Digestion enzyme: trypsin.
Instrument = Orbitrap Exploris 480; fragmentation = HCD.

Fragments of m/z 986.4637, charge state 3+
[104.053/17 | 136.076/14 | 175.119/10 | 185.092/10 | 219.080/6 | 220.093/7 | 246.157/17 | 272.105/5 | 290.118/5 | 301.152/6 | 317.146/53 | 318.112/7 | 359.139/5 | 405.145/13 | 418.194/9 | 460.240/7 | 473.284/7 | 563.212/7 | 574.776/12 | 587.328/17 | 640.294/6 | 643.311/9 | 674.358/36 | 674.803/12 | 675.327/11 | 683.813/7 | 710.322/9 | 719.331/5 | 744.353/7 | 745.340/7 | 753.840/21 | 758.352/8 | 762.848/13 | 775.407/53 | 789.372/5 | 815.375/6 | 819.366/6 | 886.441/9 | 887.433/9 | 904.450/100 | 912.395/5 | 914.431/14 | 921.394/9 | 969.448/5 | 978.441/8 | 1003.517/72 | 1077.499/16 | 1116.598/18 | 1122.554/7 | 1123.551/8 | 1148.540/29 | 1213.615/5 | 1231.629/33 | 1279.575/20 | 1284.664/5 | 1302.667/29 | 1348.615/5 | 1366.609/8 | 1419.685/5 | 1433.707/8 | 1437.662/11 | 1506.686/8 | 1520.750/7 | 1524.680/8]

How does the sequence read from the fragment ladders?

Precursor at m/z 986.4637 and 3+, hence neutral mass 2956.369 Da.

For the y series, read from the C-terminus and start from water plus a proton (19.018):
y1 175.119: +156.101 = R
y2 246.157: +71.038 = A
y4 473.284: +227.127 = possibly A + R, or L/I + N, or Q + V
y5 587.328: +114.044 = N
y6 674.358: +87.030 = S
y7 775.407: +101.049 = T
y8 904.450: +129.043 = E
y9 1003.517: +99.067 = V
y10 1116.598: +113.081 = L/I
y11 1231.629: +115.031 = D
y12 1302.667: +71.038 = A
y13 1433.707: +131.040 = M
y14 1520.750: +87.043 = S
Interval from the last y ion to the full peptide (MH+): 1436.63 = a stretch of undetermined residues

b series read N-terminus first; origin at a proton (1.007):
b ion 643.311: +642.304 = a stretch of undetermined residues
b ion 758.352: +115.041 = possibly D
b ion 815.375: +57.023 = G
b ion 914.431: +99.056 = V
b ion 1077.499: +163.068 = Y
b ion 1148.540: +71.041 = A
b ion 1279.575: +131.035 = M
b ion 1366.609: +87.034 = S
b ion 1437.662: +71.053 = A
b ion 1524.680: +87.018 = S

Putting the steps together: [642.304][115.041]GVYAMSASMADLVETSN[227.127]AR. This is not a full sequence. Each L may be isoleucine.

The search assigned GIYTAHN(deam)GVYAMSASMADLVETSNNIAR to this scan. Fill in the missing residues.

642.304 Da is GIYTAH, whose residues add up to 642.313.
115.041 Da is N(deam), whose residues add up to 115.027.
227.127 Da is NI, whose residues add up to 227.127.
Peptide mass: 2956.370 Da (calculated).

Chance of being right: 0.90
Interpreted peaks:
mz,ion
104.053,imm(M)
136.076,imm(Y)
175.119,y1+
219.080,internal MS
246.157,y2+
272.105,internal AMS-H2O
290.118,internal AMS
318.112,internal MAD
405.145,internal SMAD
473.284,y4+
574.776,b11++
587.328,y5+
640.294,b12++
643.311,b6+
674.358,y6+
674.803,b13-H2O++
683.813,b13++
710.322,b14-H2O++
719.331,b14++
753.840,b15-H2O++
758.352,b7+
762.848,b15++
775.407,y7+
815.375,b8+
819.366,b16-H2O++
886.441,y8-H2O+
887.433,y8-NH3+
904.450,y8+
912.395,b18-H2O++
914.431,b9+
921.394,b18++
1003.517,y9+
1077.499,b10+
1116.598,y10+
1148.540,b11+
1213.615,y11-H2O+
1231.629,y11+
1279.575,b12+
1284.664,y12-H2O+
1302.667,y12+
1348.615,b13-H2O+
1366.609,b13+
1433.707,y13+
1437.662,b14+
1506.686,b15-H2O+
1520.750,y14+
1524.680,b15+